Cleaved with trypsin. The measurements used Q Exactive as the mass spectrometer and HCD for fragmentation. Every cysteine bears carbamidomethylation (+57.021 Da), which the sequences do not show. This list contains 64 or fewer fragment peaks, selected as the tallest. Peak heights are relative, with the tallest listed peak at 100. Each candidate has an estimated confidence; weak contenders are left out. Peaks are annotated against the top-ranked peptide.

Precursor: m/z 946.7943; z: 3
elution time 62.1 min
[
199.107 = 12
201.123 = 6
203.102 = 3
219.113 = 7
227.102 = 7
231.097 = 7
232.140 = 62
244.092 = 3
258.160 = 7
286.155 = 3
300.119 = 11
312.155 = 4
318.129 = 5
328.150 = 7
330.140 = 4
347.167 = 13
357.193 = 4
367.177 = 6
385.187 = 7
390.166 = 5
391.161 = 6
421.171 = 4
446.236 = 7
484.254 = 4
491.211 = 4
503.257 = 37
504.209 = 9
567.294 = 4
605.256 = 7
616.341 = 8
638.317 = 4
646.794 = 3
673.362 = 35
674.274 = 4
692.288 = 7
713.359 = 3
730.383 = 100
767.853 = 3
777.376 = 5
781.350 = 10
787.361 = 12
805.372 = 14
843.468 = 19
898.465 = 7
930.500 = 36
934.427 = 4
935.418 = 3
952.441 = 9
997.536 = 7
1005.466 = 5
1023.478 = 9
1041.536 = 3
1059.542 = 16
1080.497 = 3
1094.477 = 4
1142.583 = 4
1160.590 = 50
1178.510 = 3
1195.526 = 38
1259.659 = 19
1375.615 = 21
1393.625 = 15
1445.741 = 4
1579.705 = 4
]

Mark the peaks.
- y2 +GR, 232.140
- y3 +D, 347.167
- y4 +V, 446.236
- y5 +G, 503.257
- y6 +I, 616.341
- y7 +G, 673.362
- y8 +G, 730.383
- y9 +I, 843.468
- y10 +S, 930.500
- y11 +E, 1059.542
- y12 +T, 1160.590
- y13 +V, 1259.659
- y14 +W, 1445.741
- b2 +TP, 199.107
- b3 +E, 328.150
- b4 +Y, 491.211
- b5 +N, 605.256
- b6 +S, 692.288
- b7 +I, 805.372
- b8 +F, 952.441
- b9 +A, 1023.478
- b10 +G, 1080.497
- b11 +D, 1195.526
- b13 +PT, 1393.625
- b14 +W, 1579.705
- y3-NH3, 330.140
- y8-NH3, 713.359
- y11-H2O, 1041.536
- y12-H2O, 1142.583
- b6-H2O, 674.274
- b7-H2O, 787.361
- b8-H2O, 934.427
- b8-NH3, 935.418
- b9-H2O, 1005.466
- b11-NH3, 1178.510
- b13-H2O, 1375.615
- a7, 777.376
- internal SI, 201.123
- internal TE-CO, 203.102
- internal FA, 219.113
- internal PE, 227.102
- internal TE, 231.097
- internal AGD, 244.092
- internal WV-CO, 258.160
- internal WV, 286.155
- internal TES-H2O, 300.119
- internal TES, 318.129
- internal PTW-H2O, 367.177
- internal PTW, 385.187
- internal PEY, 390.166
- internal FAGD, 391.161
- internal PTWV, 484.254
- internal PEYN, 504.209

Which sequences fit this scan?
#1 TPEYNSIFAGDPTWVTESIGGIGVDGR | 0.99